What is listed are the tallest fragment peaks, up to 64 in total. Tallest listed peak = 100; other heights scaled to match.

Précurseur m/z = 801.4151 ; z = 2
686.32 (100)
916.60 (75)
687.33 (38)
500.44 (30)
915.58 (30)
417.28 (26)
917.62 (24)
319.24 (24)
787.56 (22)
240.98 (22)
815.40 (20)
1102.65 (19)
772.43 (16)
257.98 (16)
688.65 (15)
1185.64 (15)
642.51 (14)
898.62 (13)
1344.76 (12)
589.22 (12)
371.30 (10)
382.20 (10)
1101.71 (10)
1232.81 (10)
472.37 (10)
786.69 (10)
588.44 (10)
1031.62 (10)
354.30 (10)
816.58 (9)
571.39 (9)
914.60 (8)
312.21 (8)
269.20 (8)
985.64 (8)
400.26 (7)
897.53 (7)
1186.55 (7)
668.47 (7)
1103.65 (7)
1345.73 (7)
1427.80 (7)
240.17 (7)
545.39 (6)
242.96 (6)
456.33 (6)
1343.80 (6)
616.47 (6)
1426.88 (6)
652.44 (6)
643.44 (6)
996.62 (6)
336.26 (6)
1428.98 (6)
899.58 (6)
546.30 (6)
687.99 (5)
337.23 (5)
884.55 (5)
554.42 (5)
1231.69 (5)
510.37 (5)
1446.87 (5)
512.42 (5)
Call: TRLEADEVAAQ(+0.98)LER (very likely, 95%)
Matched intensity: 65%
Backbone bonds with an ion: 10 of 13
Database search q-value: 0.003
Source protein: Outer dense fiber protein 2 (Odf2, A3KGV1)
Position in protein: 553-566
Neutral mass: 1600.816 Da
Order not shown by the fragments: T1-R2, A10-Q11, L12-E13
Peaks accounted for: 417.28 is y3, 688.65 is y6, 787.56 is y7, 916.60 is y8, 1031.62 is y9, 1102.65 is y10, 1231.69 is y11, 616.47 is y11²⁺, 1344.76 is y12, 371.30 is b3, 500.44 is b4, 571.39 is b5, 686.32 is b6, 815.40 is b7, 914.60 is b8, 985.64 is b9, 1185.64 is b11, 1427.80 is b13, 400.26 is y3-NH3, 898.62 is y8-H2O, 240.17 is b2-H2O, 354.30 is b3-NH3, 554.42 is b5-NH3, 668.47 is b6-H2O, 897.53 is b8-NH3, 472.37 is a4, 687.33 is b6 iso1, 816.58 is b7 iso1, 917.62 is y8 iso1, 1103.65 is y10 iso1, 1186.55 is b11 iso1, 1345.73 is y12 iso1, 1428.98 is b13 iso1

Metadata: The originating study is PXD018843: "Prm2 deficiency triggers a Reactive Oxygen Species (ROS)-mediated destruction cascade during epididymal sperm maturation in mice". Taxon: Mus musculus. Cleavage enzyme: trypsin. The measurements used LTQ Orbitrap Elite as the mass spectrometer and CID for fragmentation. Low-resolution MS/MS; allow 0.5 m/z on fragment masses.